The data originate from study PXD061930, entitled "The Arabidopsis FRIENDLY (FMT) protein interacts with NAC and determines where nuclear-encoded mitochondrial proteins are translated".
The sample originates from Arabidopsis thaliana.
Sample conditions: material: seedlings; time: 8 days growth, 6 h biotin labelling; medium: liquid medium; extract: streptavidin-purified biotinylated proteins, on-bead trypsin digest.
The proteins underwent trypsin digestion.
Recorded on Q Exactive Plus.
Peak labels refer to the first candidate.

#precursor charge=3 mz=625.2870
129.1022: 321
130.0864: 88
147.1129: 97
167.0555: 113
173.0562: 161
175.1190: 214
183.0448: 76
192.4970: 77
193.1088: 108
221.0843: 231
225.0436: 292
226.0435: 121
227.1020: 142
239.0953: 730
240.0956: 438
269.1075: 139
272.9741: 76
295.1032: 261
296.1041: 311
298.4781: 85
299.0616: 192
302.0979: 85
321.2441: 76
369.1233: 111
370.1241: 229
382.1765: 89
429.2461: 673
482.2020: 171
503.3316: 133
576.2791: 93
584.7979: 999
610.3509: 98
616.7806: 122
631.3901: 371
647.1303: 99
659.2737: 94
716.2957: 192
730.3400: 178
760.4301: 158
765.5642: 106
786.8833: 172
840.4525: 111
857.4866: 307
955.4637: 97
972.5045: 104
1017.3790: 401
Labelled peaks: b2 (173.0562); y1 (175.1190); b3 (302.0979); y7++ (429.2461); y4 (503.3316); y5 (631.3901); y6 (760.4301); y15++ (786.8833); y7-NH3 (840.4525); y7 (857.4866); y8 (972.5045); b11 (1017.3790)
Peptide: DGEGGGKDGEDPEQSKLR
Assignment confidence: 99%
Alternative assignments: n/a
Chemical formula: C74H120N24O33
Theoretical neutral mass: 1872.8450 Da
Precursor mass error: -3.1 ppm
Explained intensity: 30%
Bond coverage: 8 of 17
Protein match: Protein SUPPRESSOR OF K(+) TRANSPORT GROWTH DEFECT 1 (SKD1, Q9ZNT0)
Position in protein: 98-115
Protein's organism: Arabidopsis thaliana
Observed mass: 1872.839 Da
Residues whose order the peaks leave open: D1-G2, G4-E10, S15-L17